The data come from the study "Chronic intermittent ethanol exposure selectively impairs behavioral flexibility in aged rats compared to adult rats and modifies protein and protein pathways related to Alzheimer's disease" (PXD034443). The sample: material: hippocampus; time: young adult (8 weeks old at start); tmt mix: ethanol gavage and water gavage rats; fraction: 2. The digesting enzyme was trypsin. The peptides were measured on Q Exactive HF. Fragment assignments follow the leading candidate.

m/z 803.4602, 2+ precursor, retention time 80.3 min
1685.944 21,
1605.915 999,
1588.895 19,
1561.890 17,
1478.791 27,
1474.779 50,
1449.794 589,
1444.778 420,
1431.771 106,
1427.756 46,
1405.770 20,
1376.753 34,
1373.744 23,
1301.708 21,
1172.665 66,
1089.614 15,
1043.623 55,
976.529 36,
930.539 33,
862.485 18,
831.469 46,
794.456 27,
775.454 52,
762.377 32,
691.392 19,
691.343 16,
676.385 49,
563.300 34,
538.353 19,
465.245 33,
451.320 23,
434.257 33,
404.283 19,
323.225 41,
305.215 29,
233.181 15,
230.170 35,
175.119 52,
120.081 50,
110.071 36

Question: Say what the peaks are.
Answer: 175.119 [y1] | 831.469 [y8] | 930.539 [y9] | 1043.623 [y10] | 1172.665 [y11] | 434.257 [b1] | 563.300 [b2] | 676.385 [b3] | 775.454 [b4] | 862.485 [b5] | 976.529 [b6] | 1089.614 [b7] | 794.456 [prec-18^2] | 1605.915 [prec] | 305.215 [intact tag]

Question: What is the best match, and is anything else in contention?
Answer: [+304.2071]-EELVSNLGTIAR
ID confidence: 0.99

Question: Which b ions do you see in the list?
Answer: b1, b2, b3, b4, b5, b6 and b7.